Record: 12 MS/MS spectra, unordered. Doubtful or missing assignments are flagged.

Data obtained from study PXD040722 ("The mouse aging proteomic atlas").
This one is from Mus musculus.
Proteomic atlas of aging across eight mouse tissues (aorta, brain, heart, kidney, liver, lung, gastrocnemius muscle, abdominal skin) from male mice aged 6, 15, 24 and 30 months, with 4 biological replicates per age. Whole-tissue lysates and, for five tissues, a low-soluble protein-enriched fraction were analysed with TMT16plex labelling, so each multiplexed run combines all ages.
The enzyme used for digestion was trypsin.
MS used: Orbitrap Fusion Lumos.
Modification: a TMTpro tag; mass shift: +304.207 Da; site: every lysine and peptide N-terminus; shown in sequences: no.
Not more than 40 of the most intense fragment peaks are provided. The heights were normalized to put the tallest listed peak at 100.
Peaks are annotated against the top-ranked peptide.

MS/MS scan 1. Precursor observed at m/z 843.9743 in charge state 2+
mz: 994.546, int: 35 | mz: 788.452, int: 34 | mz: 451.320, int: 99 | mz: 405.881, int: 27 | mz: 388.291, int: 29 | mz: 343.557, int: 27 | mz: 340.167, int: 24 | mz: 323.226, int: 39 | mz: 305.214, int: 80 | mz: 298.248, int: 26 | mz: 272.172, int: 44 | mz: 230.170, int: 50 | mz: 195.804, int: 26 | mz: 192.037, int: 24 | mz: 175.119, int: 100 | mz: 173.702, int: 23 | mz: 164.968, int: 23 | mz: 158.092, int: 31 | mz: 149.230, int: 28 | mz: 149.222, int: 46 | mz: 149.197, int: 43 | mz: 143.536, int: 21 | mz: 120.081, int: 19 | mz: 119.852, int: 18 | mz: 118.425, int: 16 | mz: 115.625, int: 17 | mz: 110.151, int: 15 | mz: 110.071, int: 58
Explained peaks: -
Putative peptide: not identified
Neutral mass: 1685.934 Da

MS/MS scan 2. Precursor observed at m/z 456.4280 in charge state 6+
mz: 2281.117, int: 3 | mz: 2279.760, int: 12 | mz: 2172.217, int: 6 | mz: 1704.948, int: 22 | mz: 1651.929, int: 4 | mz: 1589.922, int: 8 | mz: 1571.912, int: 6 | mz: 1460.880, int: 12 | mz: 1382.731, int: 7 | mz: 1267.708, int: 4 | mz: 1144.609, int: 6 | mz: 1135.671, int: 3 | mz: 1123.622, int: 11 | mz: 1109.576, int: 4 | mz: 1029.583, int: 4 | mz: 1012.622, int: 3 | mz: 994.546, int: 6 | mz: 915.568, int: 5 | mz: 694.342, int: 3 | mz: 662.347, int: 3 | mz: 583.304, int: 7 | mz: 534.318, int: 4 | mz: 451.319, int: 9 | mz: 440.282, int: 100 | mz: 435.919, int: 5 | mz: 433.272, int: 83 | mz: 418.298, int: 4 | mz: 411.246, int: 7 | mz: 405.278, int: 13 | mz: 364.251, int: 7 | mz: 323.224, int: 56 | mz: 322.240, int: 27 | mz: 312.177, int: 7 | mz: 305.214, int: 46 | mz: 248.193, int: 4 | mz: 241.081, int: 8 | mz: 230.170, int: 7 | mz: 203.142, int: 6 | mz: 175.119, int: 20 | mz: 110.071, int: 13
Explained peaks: -
Putative peptide: no confident match
Neutral mass: 2732.524 Da

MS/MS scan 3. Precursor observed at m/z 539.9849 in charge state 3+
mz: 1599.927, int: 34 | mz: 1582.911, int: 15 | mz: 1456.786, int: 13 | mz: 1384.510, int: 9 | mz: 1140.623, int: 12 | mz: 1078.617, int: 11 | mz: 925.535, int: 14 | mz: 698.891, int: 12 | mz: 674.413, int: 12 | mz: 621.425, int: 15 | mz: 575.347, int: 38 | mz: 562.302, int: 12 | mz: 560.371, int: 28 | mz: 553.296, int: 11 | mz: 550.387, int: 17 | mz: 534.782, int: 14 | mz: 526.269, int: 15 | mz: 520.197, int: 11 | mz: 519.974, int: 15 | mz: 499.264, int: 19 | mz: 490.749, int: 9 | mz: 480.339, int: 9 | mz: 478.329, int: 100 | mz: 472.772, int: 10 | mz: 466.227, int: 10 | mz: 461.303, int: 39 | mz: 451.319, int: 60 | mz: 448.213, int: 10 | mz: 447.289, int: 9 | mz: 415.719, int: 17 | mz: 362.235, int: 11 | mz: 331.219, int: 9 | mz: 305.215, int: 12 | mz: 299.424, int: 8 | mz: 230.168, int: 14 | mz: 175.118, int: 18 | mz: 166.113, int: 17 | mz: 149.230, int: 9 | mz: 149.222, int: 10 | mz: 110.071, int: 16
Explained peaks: -
Putative peptide: unidentified
Neutral mass: 1616.933 Da

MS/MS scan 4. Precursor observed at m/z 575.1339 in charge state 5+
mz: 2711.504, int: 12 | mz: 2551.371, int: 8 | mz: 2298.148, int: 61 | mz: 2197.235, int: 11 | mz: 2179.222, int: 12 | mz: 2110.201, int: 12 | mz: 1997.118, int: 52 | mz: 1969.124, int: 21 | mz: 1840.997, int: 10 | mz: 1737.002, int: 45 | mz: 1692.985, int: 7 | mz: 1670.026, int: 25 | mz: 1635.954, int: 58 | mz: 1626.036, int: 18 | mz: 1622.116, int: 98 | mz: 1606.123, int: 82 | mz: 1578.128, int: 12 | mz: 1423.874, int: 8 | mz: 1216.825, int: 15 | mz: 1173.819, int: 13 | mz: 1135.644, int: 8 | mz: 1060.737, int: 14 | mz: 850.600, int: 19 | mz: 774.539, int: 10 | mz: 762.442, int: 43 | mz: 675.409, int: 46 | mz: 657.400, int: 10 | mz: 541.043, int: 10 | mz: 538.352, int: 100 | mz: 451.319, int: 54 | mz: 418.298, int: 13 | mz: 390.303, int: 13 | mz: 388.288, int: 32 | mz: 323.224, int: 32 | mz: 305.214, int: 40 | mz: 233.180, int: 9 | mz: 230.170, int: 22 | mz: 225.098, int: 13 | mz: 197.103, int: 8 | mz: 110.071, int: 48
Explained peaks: -
Putative peptide: unidentified
Neutral mass: 2870.633 Da

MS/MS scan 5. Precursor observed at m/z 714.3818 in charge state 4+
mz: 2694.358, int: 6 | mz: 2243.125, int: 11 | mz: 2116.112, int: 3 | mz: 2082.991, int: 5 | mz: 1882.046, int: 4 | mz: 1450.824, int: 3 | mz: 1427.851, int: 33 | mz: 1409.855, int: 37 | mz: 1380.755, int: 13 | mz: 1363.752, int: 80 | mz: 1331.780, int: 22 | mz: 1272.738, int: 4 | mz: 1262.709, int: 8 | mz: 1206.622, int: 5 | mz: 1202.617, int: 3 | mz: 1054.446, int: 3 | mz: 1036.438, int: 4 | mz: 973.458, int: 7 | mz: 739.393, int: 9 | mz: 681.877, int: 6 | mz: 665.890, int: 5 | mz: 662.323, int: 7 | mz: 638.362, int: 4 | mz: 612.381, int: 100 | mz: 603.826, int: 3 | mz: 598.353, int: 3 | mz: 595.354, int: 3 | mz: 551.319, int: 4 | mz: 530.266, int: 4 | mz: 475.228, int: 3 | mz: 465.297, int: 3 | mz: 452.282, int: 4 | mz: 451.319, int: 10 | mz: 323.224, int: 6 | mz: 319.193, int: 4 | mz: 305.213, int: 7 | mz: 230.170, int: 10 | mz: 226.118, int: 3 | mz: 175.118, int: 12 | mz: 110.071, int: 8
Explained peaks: -
Putative peptide: none found
Neutral mass: 2853.498 Da

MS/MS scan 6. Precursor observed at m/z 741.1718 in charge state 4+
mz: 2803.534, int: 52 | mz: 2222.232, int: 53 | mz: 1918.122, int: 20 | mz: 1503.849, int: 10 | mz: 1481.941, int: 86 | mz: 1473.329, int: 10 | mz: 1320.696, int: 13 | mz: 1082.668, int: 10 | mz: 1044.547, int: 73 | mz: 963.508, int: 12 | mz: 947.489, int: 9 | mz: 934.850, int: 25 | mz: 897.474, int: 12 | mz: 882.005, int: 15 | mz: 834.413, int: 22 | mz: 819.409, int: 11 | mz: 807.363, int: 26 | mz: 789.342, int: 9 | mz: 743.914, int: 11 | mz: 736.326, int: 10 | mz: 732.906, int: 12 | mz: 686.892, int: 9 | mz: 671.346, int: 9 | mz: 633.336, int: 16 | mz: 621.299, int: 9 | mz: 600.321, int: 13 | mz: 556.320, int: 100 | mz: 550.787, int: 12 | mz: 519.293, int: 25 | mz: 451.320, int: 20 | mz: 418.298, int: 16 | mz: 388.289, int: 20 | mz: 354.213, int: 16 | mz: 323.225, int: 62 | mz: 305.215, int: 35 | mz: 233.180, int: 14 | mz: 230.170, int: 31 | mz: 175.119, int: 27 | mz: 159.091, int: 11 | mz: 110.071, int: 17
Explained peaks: -
Putative peptide: none found
Neutral mass: 2960.658 Da

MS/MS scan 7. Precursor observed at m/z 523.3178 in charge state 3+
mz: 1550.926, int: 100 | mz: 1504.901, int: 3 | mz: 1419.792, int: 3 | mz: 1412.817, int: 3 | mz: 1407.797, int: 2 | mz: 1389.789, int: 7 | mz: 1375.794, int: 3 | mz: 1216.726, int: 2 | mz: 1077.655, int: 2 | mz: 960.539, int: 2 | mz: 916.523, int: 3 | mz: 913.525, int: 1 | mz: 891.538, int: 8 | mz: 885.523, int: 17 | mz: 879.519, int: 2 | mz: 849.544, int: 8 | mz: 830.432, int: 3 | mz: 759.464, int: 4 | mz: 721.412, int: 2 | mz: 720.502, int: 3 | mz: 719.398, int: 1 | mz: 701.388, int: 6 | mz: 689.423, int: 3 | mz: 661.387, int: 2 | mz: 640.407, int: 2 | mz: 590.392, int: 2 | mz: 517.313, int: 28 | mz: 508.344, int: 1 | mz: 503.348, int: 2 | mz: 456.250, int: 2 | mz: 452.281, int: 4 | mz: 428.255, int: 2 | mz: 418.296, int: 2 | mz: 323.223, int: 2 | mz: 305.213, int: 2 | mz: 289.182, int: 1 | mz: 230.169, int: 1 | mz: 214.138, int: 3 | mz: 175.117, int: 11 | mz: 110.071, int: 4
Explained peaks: -
Putative peptide: no confident match
Neutral mass: 1566.932 Da

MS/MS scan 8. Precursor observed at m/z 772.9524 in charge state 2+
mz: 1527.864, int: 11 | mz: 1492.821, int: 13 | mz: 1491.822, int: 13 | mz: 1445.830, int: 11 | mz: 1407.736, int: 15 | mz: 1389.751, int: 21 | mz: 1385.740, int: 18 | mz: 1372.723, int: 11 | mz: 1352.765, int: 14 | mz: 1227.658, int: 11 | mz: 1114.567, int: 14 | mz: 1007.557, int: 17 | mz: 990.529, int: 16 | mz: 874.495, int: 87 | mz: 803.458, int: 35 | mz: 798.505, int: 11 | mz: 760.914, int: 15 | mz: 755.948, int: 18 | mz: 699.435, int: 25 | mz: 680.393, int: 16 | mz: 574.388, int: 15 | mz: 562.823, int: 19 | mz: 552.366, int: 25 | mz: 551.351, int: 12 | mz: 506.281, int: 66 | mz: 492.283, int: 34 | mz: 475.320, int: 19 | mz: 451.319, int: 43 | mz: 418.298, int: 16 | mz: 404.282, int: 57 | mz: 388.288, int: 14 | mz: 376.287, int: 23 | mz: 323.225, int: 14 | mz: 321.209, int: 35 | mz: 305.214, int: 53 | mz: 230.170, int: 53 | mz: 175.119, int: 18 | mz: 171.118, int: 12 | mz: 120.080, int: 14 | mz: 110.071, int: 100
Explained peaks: -
Putative peptide: unidentified
Neutral mass: 1543.890 Da

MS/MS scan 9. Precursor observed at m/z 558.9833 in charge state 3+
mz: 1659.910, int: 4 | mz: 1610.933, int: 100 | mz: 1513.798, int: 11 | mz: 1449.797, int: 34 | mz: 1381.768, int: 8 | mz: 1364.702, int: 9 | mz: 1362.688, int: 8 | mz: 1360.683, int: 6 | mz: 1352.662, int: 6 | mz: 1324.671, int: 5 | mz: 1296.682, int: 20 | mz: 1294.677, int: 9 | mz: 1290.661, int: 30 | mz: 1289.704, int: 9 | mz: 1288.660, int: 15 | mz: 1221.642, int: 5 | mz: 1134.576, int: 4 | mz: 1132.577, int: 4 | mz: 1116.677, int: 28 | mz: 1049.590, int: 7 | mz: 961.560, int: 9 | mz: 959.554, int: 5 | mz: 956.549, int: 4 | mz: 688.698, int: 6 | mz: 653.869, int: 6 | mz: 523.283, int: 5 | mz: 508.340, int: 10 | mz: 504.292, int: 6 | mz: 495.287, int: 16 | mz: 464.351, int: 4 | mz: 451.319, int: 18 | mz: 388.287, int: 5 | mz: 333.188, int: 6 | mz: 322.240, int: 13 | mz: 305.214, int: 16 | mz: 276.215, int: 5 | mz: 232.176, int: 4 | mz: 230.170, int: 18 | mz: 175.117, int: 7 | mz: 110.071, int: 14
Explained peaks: -
Putative peptide: unidentified
Neutral mass: 1673.928 Da

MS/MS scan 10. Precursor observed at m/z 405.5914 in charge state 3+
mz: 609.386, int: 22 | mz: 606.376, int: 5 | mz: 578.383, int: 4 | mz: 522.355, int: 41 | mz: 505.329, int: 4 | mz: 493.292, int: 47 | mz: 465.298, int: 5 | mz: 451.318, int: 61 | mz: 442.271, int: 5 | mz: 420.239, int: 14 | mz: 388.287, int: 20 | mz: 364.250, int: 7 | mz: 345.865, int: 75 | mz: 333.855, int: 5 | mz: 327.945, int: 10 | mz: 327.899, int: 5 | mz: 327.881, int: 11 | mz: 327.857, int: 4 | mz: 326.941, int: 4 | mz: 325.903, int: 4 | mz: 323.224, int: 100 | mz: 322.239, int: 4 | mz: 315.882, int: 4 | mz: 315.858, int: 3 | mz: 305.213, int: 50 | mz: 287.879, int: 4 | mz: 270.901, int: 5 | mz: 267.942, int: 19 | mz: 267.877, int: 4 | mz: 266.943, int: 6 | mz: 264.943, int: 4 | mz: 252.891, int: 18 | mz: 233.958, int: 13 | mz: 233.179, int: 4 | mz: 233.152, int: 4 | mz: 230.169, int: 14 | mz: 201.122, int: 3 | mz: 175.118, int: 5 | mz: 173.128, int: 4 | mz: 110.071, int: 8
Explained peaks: -
Putative peptide: no peptide assigned
Neutral mass: 1213.752 Da

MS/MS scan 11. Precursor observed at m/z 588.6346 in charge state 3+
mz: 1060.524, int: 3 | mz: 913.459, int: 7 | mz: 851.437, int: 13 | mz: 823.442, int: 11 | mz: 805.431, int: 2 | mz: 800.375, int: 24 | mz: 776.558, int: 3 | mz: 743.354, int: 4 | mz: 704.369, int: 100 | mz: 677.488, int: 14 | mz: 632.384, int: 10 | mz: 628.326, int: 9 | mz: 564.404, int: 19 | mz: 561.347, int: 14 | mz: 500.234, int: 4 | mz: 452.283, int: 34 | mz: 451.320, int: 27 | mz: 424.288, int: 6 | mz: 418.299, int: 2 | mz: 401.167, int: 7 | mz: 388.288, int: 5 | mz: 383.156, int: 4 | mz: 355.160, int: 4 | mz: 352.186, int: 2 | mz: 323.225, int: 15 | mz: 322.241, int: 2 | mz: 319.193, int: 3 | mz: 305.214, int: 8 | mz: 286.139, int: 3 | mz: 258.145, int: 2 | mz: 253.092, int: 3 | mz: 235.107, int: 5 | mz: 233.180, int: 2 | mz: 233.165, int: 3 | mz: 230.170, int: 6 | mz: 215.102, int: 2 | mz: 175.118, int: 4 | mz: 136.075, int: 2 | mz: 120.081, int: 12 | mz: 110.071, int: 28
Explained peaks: -
Putative peptide: unidentified
Neutral mass: 1762.882 Da

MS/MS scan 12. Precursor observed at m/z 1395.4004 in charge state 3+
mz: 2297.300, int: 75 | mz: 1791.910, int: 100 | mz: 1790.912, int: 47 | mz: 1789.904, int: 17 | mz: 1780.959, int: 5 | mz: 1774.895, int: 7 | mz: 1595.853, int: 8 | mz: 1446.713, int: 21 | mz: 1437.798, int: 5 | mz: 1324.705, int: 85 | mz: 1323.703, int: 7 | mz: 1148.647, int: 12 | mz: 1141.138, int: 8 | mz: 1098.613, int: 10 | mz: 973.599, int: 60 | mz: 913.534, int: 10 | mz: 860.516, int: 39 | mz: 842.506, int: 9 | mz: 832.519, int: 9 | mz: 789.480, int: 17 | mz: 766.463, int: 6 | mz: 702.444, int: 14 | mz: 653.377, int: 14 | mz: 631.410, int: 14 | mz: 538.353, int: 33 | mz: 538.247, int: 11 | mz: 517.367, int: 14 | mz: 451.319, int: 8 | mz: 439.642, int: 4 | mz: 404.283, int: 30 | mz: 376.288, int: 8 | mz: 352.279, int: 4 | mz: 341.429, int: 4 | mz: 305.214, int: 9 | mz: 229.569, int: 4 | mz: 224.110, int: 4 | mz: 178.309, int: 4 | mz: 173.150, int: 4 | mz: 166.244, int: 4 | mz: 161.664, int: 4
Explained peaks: -
Putative peptide: no reliable match
Neutral mass: 4183.179 Da